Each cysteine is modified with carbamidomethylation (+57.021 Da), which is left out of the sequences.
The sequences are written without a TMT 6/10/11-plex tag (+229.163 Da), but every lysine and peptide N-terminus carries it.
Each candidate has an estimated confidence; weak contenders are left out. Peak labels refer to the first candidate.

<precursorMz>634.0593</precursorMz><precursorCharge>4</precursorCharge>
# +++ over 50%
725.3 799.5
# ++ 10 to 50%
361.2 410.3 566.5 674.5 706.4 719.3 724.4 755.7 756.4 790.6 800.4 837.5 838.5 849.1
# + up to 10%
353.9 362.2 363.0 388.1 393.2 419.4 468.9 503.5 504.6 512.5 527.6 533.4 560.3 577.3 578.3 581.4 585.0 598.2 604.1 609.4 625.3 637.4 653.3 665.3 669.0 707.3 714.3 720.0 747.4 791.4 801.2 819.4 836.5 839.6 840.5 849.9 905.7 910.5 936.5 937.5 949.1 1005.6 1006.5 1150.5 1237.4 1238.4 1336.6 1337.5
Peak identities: 361.2: y2, 362.2: y2 isotope, 393.2: b1, 468.9: b6 2+, 512.5: b7 2+ or y7 2+, 533.4: y12 3+, 566.5: y13 3+, 577.3: y4, 578.3: y4 isotope, 581.4: y8 2+, 609.4: a3, 637.4: b3, 674.5: y10 2+, 706.4: b4-H2O, 707.3: b4-H2O isotope, 714.3: y5, 719.3: b16-H2O 3+, 724.4: b4, 725.3: b16 3+, 755.7: y11 2+ or b11 2+, 790.6: y12-H2O 2+, 799.5: y12 2+, 819.4: b5-H2O, 837.5: b5, 838.5: b5 isotope, 849.1: y13 2+, 905.7: y14 2+, 910.5: b13 2+, 936.5: b6, 937.5: b6 isotope, 949.1: y15 2+, 1005.6: b7-H2O
Proposed peptide: YPFSIVSYADHFYHTDWR [very high]
Molecular formula: C119[13C]4H162N27[15N]O31
Calculated monoisotopic mass: 2532.2065 Da
Matched intensity: 77%
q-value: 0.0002
Observed mass: 2532.208 Da

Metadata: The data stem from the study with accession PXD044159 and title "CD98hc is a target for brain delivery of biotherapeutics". The biological material was derived from Homo sapiens. Cleaved with trypsin. Peptides were fragmented with CID and the spectra were recorded on Orbitrap Fusion. Fragment masses are of low resolution, good to about 0.5 m/z.